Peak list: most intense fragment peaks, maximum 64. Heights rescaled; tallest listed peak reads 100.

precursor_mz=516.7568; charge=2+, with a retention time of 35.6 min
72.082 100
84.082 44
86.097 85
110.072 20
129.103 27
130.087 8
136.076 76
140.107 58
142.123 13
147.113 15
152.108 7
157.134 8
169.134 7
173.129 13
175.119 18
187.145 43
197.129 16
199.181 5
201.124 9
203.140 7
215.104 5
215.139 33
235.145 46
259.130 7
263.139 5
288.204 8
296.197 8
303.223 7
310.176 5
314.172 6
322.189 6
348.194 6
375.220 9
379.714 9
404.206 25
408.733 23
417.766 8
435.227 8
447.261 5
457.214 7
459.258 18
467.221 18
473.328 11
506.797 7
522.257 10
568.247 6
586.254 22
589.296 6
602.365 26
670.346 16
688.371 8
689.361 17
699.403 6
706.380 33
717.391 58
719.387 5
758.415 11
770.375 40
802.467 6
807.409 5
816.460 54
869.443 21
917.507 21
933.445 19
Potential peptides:
1. VYK[Propionyl]EM[Oxidation]YK - 75%
2. none of these - 25%
Peaks accounted for:
mz,ion
147.113,y1
310.176,y2
457.214,y3
586.254,y4
770.375,y5
933.445,y6
467.221,y6 2+
263.139,b2
447.261,b3
129.103,y1-H2O
130.087,y1-NH3
522.257,y4-CH4SO
568.247,y4-H2O
706.380,y5-CH4SO
869.443,y6-CH4SO
435.227,y6-CH4SO 2+
235.145,a2
72.082,imm. V
84.082,imm. K-NH3
136.076,imm. Y

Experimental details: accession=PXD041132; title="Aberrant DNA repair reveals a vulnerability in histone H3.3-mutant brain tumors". The sample was sourced from Homo sapiens. For digestion, trypsin was used. Fragmentation: HCD; instrument: Q Exactive HF.